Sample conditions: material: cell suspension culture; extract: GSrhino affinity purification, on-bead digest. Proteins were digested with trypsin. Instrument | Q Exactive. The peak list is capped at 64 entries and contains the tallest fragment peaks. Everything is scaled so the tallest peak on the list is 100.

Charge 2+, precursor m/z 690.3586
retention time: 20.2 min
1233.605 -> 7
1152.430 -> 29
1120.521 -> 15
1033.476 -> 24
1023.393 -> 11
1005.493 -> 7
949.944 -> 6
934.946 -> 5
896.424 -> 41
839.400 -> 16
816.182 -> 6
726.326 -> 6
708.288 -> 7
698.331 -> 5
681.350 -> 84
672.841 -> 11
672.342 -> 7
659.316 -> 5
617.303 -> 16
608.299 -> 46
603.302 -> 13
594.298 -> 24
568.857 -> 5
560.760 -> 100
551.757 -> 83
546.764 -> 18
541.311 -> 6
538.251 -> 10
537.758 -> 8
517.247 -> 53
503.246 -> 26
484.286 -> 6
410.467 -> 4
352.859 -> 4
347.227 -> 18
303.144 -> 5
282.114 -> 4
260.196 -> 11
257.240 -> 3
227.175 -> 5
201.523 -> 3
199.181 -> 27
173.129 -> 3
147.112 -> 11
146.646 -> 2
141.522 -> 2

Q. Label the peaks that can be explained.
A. 147.11 (y1+), 260.20 (y2+), 303.14 (b2-NH3+), 347.23 (y3+), 484.29 (y4+), 517.25 (b8++), 541.31 (y5+), 551.76 (b9-H2O++), 560.76 (b9++), 608.30 (b10-H2O++), 617.30 (b10++), 681.35 (precursor-H2O++), 726.33 (b5+), 839.40 (b6+), 896.42 (b7+), 1005.49 (a8+), 1033.48 (b8+), 1120.52 (b9+), 1233.61 (b10+)

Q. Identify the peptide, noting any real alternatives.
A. YRENYLGHSIK
Estimated probability: 0.99

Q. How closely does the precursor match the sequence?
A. Referenced to the computed m/z of 690.3570, the error is +2.4 ppm.

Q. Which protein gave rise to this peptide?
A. (thale cress) hypothetical protein (At3g52220, A0A384L4L6), residues 26 to 36.

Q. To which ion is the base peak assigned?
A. The ion at m/z 560.760 is b9++, corresponding to the first 9 residues (YRENYLGHS), charge 2+.